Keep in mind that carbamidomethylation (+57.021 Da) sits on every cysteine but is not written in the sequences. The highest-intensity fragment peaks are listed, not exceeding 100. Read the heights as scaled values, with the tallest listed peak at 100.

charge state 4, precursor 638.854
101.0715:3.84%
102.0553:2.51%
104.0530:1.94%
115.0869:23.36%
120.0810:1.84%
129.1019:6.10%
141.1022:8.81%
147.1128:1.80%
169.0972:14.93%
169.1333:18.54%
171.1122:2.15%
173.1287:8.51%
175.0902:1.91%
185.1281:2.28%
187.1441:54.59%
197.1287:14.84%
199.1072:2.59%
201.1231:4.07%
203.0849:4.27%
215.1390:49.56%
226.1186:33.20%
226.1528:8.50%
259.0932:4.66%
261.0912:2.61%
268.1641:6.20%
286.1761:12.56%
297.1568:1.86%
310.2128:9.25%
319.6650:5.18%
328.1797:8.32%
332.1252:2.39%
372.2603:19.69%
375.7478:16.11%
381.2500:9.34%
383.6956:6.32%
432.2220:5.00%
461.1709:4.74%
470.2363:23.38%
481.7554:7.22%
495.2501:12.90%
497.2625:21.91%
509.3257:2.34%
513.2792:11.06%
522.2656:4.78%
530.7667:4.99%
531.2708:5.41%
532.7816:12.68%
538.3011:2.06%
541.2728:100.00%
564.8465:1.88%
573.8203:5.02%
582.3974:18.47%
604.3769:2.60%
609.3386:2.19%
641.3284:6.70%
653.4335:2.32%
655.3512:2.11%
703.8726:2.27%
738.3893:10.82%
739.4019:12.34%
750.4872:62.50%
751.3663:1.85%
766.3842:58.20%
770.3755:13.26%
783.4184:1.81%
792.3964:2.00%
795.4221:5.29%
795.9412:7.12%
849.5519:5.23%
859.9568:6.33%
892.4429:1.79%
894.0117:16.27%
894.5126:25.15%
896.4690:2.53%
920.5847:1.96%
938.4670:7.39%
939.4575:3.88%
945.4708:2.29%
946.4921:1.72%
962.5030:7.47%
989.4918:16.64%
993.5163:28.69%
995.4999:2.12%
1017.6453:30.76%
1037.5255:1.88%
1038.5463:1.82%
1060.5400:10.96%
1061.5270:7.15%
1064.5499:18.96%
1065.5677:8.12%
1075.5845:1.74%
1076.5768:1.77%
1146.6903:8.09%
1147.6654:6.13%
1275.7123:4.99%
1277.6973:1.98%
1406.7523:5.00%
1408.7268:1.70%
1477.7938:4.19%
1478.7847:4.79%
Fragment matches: 147.1128 y1+ +K; 372.2603 y3+ +PK; 582.3974 y5+ +PL; 653.4335 y6+ +A; 750.4872 y7+ +P; 375.7478 y7++; 849.5519 y8+ +V; 920.5847 y9+ +A; 1017.6453 y10+ +P; 509.3257 y10++; 1146.6903 y11+ +E; 1477.7938 y14+ +AME; 739.4019 y14++; 795.9412 y15++ +I; 894.0117 y17++ +PV; 470.2363 b4+; 541.2728 b5+ +A; 319.6650 b6++ +P; 766.3842 b7+ +Q; 383.6956 b7++; 432.2220 b8++ +P; 962.5030 b9+ +V; 481.7554 b9++; 1075.5845 b10+ +I; 538.3011 b10++; 573.8203 b11++ +A; 129.1019 y1-H2O+; 564.8465 y11-H2O++; 945.4708 b9-NH3+; 513.2792 a5+; 738.3893 a7+; 141.1022 internal AP-CO; 169.0972 internal AP; 169.1333 internal PV-CO; 171.1122 internal AV; 175.0902 internal AM-CO; 185.1281 internal IA; 197.1287 internal PV; 203.0849 internal AM; 226.1186 internal PQ; 226.1528 internal PK; 259.0932 internal EE; 261.0912 internal ME; 268.1641 internal PAV; 297.1568 internal APQ; 310.2128 internal PVI; 332.1252 internal AME; 381.2500 internal PVIA; 461.1709 internal AMEE; 604.3769 internal PAPLPK; 641.3284 internal PVIAME; 101.0715 Imm-Q; 102.0553 Imm-E; 104.0530 Imm-M; 894.5126 y17++ isotope; 1478.7847 y14+ isotope
Possible identities:
1) RSPEAPQPVIAMEEPAVPAPLPKK 99%
Modified residues: none | Molecular formula: C115H190N30O33S | Theoretical neutral mass: 2551.3832 Da | Bonds covered: 17 of 23 | Organism: Homo sapiens | Measured neutral mass: 2551.387 Da | Order not shown by the fragments: R1-E4, M12-E13, P20-L21, P22-K23

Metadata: The biological material was derived from Homo sapiens. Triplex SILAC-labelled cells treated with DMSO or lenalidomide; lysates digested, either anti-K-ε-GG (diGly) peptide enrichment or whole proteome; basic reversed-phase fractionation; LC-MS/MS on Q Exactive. The sample: extract: whole proteome; method: triplex SILAC (light/medium/heavy), basic reversed-phase fractionation, Q Exactive; silac mix: light lenalidomide 1 uM, medium lenalidomide 10 uM, heavy DMSO; fraction: 04. Proteins were proteolysed with trypsin. The peptide ions were fragmented by HCD.